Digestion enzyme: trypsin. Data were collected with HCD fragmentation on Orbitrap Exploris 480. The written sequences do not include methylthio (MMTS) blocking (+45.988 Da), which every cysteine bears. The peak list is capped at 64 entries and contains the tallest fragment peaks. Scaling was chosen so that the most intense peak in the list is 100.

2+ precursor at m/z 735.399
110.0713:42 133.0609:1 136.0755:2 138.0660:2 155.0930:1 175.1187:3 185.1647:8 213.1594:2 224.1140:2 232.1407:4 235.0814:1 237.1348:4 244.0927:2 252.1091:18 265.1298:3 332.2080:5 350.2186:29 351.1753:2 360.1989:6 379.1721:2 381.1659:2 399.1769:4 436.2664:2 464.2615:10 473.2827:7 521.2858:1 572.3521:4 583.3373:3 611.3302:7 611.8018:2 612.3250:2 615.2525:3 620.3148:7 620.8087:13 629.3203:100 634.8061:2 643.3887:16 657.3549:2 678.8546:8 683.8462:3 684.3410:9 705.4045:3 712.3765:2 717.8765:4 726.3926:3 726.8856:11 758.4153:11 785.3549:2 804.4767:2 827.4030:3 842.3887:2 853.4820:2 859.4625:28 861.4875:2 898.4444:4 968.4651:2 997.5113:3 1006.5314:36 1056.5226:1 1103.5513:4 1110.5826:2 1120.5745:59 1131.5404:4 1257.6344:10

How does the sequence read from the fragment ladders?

The precursor's neutral mass is 1468.783 Da, given m/z 735.399 and charge 2+.

y ions in order from the C-terminus, measured from water plus a proton (19.018):
y1 175.1187: +156.1009 = R
y2 232.1407: +57.0220 = G
y3 360.1989: +128.0582 = Q
y4 473.2827: +113.0838 = L/I
y5 572.3521: +99.0694 = V
y6 643.3887: +71.0366 = A
y7 758.4153: +115.0266 = D
y8 859.4625: +101.0472 = T
y9 1006.5314: +147.0689 = F
y10 1120.5745: +114.0431 = N
y11 1257.6344: +137.0599 = H
Spacing between the final y ion and MH+: 212.16 = possibly L/I + V

b series | from N-terminus | start H+ (1.007):
b2 213.1594: +212.1521 = possibly L/I + V
b3 350.2186: +137.0592 = H
b4 464.2615: +114.0429 = N
b5 611.3302: +147.0687 = F
b6 712.3765: +101.0463 = T
b7 827.4030: +115.0265 = D
b8 898.4444: +71.0414 = A
b9 997.5113: +99.0669 = V

Partial sequence: [gap 212.1521]HNFTDAVLQGR. Mass does not tell L from I, so L stands for either.

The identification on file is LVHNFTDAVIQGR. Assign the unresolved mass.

Gap 212.1521 -> LV (212.152)
Total: 1468.779 Da calculated, 1468.783 Da from the precursor.

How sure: very high
Identified fragments: y11++ (629.3203); y10+ (1120.5745); imm H (110.0713); y9+ (1006.5314); b3+ (350.2186); y8+ (859.4625); internal-HN (252.1091); y6+ (643.3887); y11-NH3++ (620.8087); y7+ (758.4153); parent-NH3++ (726.8856); b4+ (464.2615); y11+ (1257.6344); y12++ (678.8546); a2+ (185.1647); y4+ (473.2827); y11-H2O++ (620.3148); b5+ (611.3302); y3+ (360.1989); b3-H2O+ (332.2080); y10-NH3+ (1103.5513); y2+ (232.1407); internal-VH (237.1348); b8+ (898.4444); internal-HNF (399.1769); y5+ (572.3521); b9+ (997.5113); parent-H2O++ (726.3926); a5+ (583.3373); b7+ (827.4030); y1+ (175.1187); a4+ (436.2664); b2+ (213.1594); b6+ (712.3765); internal-HN-CO (224.1140); internal-VHN (351.1753)